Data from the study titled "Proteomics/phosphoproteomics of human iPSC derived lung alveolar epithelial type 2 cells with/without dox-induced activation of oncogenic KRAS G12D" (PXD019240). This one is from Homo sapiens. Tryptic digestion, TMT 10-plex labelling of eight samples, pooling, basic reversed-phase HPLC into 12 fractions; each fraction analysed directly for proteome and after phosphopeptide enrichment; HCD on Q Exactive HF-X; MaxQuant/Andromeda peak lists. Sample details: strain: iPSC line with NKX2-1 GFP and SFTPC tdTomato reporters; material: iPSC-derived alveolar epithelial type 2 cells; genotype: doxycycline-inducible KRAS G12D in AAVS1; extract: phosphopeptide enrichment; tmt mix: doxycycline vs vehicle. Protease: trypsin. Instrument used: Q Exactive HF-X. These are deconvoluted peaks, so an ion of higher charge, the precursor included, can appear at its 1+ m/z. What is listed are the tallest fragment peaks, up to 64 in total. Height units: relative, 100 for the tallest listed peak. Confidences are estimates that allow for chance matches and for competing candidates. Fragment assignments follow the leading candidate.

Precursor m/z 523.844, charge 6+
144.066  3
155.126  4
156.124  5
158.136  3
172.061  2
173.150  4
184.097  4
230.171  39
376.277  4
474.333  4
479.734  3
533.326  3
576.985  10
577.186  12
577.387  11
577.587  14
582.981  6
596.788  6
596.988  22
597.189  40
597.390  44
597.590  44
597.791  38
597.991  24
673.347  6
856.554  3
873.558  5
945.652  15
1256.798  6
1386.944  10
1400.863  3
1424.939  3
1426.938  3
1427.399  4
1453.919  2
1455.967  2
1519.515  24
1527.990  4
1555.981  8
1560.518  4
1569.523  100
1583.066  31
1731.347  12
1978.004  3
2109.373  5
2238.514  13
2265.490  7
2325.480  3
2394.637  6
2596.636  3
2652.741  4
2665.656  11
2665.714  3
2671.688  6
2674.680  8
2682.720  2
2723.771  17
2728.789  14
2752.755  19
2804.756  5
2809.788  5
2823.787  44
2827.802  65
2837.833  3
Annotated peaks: y1 +K[+229.1629] (376.28), b15 (2665.71), parent 2+ (1569.52), intact tag (230.17)
Call: [+229.1629]-K[+229.1629]GK[+229.1629]GK[+229.1629]PPNISAVDVK[+229.1629]PK[+229.1629]
How sure: 40%
Runners-up: something else, probability 60%
Measured neutral mass: 3137.020 Da